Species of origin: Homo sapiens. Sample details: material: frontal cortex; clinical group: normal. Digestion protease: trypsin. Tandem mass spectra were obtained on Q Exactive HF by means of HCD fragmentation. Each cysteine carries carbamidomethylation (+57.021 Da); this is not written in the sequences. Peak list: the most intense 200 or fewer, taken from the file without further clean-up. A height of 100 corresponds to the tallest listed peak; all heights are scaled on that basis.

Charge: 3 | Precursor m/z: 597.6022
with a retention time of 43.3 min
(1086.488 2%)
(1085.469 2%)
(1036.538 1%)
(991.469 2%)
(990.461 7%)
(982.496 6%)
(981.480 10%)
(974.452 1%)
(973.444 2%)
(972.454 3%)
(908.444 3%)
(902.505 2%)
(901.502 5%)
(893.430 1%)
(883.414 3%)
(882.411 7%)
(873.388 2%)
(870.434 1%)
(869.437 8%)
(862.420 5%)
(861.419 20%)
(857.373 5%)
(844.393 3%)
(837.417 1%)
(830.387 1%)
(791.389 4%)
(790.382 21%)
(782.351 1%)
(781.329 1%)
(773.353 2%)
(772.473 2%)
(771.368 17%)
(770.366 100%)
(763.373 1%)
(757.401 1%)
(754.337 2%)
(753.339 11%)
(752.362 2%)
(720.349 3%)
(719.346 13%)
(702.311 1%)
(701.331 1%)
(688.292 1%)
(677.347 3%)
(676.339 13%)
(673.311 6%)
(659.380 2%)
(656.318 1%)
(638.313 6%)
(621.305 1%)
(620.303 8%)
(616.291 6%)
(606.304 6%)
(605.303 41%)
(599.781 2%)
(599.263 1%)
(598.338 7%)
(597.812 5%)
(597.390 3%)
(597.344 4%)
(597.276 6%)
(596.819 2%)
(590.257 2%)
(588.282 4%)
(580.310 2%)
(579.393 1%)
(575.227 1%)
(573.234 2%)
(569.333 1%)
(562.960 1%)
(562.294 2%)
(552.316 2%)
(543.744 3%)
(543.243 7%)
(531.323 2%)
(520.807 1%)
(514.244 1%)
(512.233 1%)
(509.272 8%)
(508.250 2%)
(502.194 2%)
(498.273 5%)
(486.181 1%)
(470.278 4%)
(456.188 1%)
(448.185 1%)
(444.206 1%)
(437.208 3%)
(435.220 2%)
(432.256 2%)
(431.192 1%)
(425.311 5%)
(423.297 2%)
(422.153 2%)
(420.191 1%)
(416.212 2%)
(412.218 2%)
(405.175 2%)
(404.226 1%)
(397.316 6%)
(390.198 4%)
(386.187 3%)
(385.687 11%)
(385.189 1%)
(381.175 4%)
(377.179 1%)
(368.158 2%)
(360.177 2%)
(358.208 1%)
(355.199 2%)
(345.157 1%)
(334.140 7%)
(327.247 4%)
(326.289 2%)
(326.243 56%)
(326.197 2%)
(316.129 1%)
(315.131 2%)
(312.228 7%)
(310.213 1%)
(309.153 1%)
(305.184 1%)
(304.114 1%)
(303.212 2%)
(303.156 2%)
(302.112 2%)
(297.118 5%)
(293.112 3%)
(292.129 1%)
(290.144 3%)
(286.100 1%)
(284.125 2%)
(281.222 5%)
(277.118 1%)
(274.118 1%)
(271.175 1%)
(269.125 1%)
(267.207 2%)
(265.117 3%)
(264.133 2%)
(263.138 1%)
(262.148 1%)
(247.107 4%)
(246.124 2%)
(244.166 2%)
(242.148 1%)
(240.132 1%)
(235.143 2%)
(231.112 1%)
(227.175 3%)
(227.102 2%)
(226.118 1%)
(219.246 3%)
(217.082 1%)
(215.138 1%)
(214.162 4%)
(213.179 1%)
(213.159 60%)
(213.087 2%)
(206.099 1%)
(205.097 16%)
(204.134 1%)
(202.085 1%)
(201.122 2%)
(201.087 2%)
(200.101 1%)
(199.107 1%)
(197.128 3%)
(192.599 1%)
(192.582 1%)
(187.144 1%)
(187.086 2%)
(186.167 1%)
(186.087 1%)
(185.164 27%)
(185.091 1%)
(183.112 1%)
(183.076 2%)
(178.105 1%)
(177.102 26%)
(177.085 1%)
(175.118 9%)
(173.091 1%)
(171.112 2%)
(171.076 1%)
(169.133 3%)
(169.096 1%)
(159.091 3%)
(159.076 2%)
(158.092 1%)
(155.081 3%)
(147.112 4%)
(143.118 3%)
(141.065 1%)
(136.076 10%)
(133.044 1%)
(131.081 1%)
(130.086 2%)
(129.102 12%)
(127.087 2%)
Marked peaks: y(1)-H2O+ at 129.102 | imm Y at 136.076 | y(9)++ at 543.243 | y(1)+ at 147.112 | y(7)++ at 437.208 | imm W at 159.091 | y(9)++ isotope at 543.744 | y(9)+ at 1085.469 | a(2)+ at 264.133 | y(1)-NH3+ at 130.086 | y(7)+ at 873.388 | y(2)+ at 303.212 | y(10)++ at 599.781 | b(4)-H2O+ at 575.227 | b(2)-H2O+ at 274.118 | imm C(cam) at 133.044 | b(5)-H2O+ at 688.292 | b(2)+ at 292.129
Candidates, best first:
1. QYWDIPDGTDCHRK, 0.90
Modified residues: only the fixed ones
Monoisotopic mass: 1789.7842 Da
Precursor mass error: +0.3 ppm
Explained intensity: 7%
Backbone bonds with an ion: 6 of 13
Organism: Homo sapiens
Stretches of unproven order: Q1-Y2, W3-D4, P6-D7, G8-H12
Probably mixed in: GFEANAPAFDR/2 at m/z 597.78, with y(1)+ at 175.118 | b(2)+ at 205.097 | y(2)+ at 290.144 | b(3)+ at 334.140 | b(4)+ at 405.175 | y(4)+ at 508.250 | b(6)+ at 590.257 | y(5)+ at 605.303 | y(6)+ at 676.339 | y(7)+ at 790.382 | y(8)+ at 861.419 | y(9)+ at 990.461